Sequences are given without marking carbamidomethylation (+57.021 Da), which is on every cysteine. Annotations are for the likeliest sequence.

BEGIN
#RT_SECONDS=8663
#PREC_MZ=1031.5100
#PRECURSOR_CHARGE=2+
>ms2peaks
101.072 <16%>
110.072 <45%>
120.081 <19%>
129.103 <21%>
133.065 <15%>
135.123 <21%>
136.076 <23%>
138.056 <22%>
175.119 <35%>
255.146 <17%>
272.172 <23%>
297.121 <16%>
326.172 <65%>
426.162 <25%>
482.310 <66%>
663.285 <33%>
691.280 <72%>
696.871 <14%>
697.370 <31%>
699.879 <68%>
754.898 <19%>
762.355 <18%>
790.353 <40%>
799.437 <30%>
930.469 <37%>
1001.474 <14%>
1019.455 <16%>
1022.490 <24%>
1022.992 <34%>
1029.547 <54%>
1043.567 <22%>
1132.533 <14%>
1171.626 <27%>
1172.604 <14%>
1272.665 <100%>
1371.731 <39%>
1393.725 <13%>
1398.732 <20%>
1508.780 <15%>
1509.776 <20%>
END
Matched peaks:
imm Q 101.072
imm H 110.072
y1 175.119
y2-NH3 255.146
y2 272.172
b3 297.121
b4 426.162
y4 482.310
a6 663.285
b6 691.280
y13 2+ 754.898
a7 762.355
b7 790.353
y7 799.437
y8 930.469
b9 1019.455
parent-NH3 2+ 1022.992
b10 1132.533
y10 1171.626
y11 1272.665
y12 1371.731
y13 1508.780
y13 M+1 1509.776
Assignment: [-17.0265]-QNAEQHVTQLMSTEPLPR (firm, 99%)
Modified residues: cyclisation to pyroglutamate on the N-terminus
Source protein: Inner centromere protein (INCENP, Q9NQS7)
Location: 177-194
Measured neutral mass: 2061.005 Da
Order not shown by the fragments: Q1-A3, S12-E14, P15-L16

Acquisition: The specimen is from Homo sapiens. enzyme=trypsin. Fragment ions were generated by HCD.